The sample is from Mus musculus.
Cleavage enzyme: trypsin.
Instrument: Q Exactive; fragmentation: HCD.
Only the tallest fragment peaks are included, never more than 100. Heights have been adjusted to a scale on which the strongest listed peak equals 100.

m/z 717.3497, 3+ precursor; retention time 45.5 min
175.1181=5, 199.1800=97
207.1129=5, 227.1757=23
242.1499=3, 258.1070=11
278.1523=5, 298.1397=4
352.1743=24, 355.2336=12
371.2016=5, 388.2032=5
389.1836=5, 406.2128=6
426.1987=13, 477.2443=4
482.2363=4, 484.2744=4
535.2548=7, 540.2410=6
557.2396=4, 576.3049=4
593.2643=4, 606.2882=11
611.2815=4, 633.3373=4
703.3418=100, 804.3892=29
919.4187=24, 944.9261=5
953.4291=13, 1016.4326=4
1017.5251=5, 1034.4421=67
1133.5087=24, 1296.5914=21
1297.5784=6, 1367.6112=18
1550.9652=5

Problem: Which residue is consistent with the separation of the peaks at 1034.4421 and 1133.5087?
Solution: A difference of 99.0666 is observed; it matches valine (V), residue mass 99.0684.

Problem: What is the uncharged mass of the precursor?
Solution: Result 2149.027 Da; calc: (m/z − 1.00728) × 3.

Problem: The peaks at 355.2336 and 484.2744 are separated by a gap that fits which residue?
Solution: The difference is 129.0408, which corresponds to glutamate (E), residue mass 129.0426.

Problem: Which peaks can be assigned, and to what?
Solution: 199.18 is a2 | 227.18 is b2 | 242.15 is internal IQ | 258.11 is internal QE | 278.15 is y2 | 298.14 is internal PAE | 352.17 is y6(2+) | 355.23 is b3 | 371.20 is internal GK[+114.0429]A | 388.20 is y3-H2O | 389.18 is y3-NH3 | 406.21 is y3 | 426.20 is internal PAEQ | 477.24 is internal K[+114.0429]AY | 484.27 is b4 | 535.25 is y4 | 557.24 is internal PAEQM | 606.29 is y5 | 703.34 is y6 | 804.39 is y7 | 919.42 is y8 | 953.43 is y16-H2O(2+) | 1016.43 is y9-H2O | 1017.53 is b8 | 1034.44 is y9 | 1133.51 is y10 | 1367.61 is y12

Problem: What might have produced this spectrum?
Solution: LIQEGK[+114.0429]AYVDDTPAEQMK [0.99]